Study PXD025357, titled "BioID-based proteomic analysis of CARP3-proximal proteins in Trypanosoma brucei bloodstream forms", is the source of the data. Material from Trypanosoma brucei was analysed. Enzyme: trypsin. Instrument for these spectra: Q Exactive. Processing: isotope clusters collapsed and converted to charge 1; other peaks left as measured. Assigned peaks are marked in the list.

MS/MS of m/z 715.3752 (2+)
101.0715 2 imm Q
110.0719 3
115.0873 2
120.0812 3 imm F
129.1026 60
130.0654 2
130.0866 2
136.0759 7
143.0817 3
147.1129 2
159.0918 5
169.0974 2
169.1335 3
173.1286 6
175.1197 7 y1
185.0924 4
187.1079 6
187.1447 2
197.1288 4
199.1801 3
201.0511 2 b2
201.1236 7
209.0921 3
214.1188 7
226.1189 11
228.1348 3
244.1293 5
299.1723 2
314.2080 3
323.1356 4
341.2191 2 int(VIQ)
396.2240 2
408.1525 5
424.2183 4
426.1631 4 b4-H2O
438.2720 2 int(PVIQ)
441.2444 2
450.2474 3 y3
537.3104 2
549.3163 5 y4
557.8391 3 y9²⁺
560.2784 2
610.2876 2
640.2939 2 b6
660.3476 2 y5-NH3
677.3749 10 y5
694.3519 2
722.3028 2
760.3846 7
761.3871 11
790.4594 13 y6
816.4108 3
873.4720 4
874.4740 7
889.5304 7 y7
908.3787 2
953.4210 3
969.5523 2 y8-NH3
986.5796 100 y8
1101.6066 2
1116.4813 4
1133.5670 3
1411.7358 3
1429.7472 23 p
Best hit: (fo)-GDDKPVIQVQFR [good]
PTMs: formylation on the N-terminus
Precursor mass error: -0.2 ppm
Explained intensity: 45%
Backbone bonds with an ion: 9 of 11
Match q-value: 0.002
Protein's organism: Trypanosoma brucei
Stretches of unproven order: G1-D2, Q10-F11